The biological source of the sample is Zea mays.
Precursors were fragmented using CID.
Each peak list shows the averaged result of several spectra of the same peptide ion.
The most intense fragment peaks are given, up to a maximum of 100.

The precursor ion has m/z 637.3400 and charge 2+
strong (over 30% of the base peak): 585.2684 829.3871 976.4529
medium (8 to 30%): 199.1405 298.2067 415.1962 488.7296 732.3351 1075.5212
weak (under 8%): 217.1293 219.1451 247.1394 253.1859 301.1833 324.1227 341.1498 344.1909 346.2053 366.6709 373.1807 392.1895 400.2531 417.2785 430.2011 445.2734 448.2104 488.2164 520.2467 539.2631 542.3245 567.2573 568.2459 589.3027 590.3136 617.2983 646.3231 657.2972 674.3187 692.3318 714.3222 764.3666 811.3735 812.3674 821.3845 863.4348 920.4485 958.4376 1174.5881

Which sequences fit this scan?
VVVFPFPFQGH
Match probability: 99%

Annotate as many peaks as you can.
y7 829.39 | y5 585.27 | y8 976.45 | b3 298.21 | y6 732.34 | y9 1075.52 | y8++ 488.73 | y7++ 415.20 | b2 199.14 | internal PFPFQG 674.32 | internal PFPFQ 617.30 | a4 417.28 | b4 445.27 | internal VVF 346.21 | internal PFQ 373.18 | y3 341.15 | y4 488.22 | internal PFQG 430.20 | y7-NH3 812.37 | internal VF-CO 219.15 | internal VF 247.14 | y5-NH3 568.25 | internal FPF 392.19 | y3-NH3 324.12 | b5 542.32 | internal VFP 344.19 | y6++ 366.67 | y10 1174.59 | internal FPFQ 520.25

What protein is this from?
DIMBOA UDP-glucosyltransferase BX8 (Bx8, Q8W2B7), residues 9 to 19 (not unique: other genes encoding it, 1).

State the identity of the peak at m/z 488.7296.
At m/z 488.7296 the ion is y8++, which denotes the last 8 residues (FPFPFQGH), charge 2+.

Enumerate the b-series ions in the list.
b2, b3, b4 and b5.